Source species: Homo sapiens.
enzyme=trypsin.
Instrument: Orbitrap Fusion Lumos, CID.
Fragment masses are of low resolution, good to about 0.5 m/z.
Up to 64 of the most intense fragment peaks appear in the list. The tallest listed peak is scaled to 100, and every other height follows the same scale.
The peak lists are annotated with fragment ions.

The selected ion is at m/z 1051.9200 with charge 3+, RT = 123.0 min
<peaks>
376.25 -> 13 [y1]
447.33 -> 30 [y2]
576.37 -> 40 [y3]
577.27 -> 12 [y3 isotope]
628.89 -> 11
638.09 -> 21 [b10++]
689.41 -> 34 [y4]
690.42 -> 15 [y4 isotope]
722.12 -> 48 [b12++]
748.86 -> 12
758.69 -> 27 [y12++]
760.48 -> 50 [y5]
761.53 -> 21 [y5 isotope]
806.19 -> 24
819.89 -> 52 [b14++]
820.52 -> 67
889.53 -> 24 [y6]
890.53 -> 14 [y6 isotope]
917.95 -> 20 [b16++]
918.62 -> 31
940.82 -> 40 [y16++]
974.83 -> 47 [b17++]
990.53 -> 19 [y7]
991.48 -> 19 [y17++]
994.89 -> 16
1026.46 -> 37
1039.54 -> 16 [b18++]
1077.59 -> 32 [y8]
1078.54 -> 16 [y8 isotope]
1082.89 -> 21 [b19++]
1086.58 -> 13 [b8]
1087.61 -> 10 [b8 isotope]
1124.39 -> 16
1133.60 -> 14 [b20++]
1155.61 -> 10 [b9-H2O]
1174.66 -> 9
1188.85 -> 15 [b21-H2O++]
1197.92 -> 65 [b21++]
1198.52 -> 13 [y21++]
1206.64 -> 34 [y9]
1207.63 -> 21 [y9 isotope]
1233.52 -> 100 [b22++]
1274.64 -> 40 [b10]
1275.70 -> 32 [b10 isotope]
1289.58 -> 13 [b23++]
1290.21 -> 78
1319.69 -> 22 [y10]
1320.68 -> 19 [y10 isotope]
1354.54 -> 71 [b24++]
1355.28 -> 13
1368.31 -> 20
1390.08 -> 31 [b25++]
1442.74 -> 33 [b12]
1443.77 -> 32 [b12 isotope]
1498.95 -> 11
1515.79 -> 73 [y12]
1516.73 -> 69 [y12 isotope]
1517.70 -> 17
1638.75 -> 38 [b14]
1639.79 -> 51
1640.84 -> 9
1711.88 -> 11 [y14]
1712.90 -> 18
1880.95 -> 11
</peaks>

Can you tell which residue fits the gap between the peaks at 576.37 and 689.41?
Here the gap is 113.04, a match for leucine or isoleucine (L/I) with its residue mass of 113.08.

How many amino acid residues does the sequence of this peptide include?
Number of residues: 26.

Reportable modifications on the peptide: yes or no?
The answer is yes: a TMT 6/10/11-plex tag on the N-terminus and a TMT 6/10/11-plex tag on K26.

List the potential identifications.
{"[TMT6plex]-RPSTSQTVSTPAPVPVIESTEAIEAK[TMT6plex]": "confident"}

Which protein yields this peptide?
Nucleoprotein TPR (TPR, P12270), residues 644 to 669.

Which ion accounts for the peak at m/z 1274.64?
m/z 1274.64 is due to b10, that is, the first 10 residues (RPSTSQTVST), charge 1+.